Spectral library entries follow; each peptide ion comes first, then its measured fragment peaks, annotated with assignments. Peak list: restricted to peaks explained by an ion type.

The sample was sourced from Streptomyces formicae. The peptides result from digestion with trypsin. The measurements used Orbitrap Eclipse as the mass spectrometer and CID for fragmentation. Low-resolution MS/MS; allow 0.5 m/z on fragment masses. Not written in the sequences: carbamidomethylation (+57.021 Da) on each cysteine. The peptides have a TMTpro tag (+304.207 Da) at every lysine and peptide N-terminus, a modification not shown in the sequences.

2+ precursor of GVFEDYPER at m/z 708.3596
-----
384.18; 35 [y3-NH3]
401.26; 27 [y3]
461.32; 29 [b2]
547.29; 20 [y4-NH3]
564.26; 999 [y4]
608.36; 24 [b3]
679.26; 70 [y5]
699.30; 29 [prec-H2O(2+)]
737.37; 55 [b4]
852.42; 989 [b5]
853.25; 90 [b5 isotope]
955.27; 23 [y7]
1015.49; 98 [b6]
1241.59; 94 [b8]
1242.53; 25 [b8 isotope]
-----
Estimated probability: 99%

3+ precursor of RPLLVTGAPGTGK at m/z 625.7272
-----
382.21; 586 [y5(2+)]
451.36; 212 [y1]
508.28; 232 [y2]
521.37; 115 [b7(2+)]
556.88; 999 [b8(2+)]
591.27; 126 [y3-H2O]
605.45; 139 [b9(2+)]
609.36; 189 [y3]
619.66; 134 [prec-H2O(3+)]
633.83; 105 [b10(2+)]
666.44; 197 [y4]
684.40; 167 [b11(2+)]
763.44; 641 [y5]
764.46; 162 [y5 isotope]
1112.69; 496 [b8]
1113.73; 187 [b8 isotope]
-----
Estimated probability: 99%